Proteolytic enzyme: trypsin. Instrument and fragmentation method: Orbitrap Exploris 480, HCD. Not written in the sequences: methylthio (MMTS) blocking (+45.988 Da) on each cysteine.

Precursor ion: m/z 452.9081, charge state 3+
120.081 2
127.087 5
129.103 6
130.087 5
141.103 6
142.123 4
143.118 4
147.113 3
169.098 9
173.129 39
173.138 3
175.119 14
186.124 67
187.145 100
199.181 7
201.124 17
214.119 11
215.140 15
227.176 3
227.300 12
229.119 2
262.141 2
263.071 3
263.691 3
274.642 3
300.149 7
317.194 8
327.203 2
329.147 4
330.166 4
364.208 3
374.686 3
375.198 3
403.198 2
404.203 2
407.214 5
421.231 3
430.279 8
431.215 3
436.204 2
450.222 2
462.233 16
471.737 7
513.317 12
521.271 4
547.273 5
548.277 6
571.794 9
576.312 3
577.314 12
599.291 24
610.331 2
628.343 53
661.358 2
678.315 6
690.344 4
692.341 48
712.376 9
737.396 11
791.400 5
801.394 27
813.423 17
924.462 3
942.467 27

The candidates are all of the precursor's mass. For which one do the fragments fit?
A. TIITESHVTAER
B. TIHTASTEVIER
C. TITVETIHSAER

Final answer: C, TITVETIHSAER.

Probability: 0.99
Explained peaks:
y1: 175.119
y3: 375.198
y4: 462.233
y5: 599.291
y5(2+): 300.149
y6: 712.376
y7: 813.423
y7(2+): 407.214
y8: 942.467
y8(2+): 471.737
y9(2+): 521.271
y10(2+): 571.794
y11(2+): 628.343
b2: 215.140
y8-18: 924.462
a2: 187.145
TV-28 internal: 173.129
TV internal: 201.124
VE internal: 229.119
TVE internal: 330.166
TVET internal: 431.215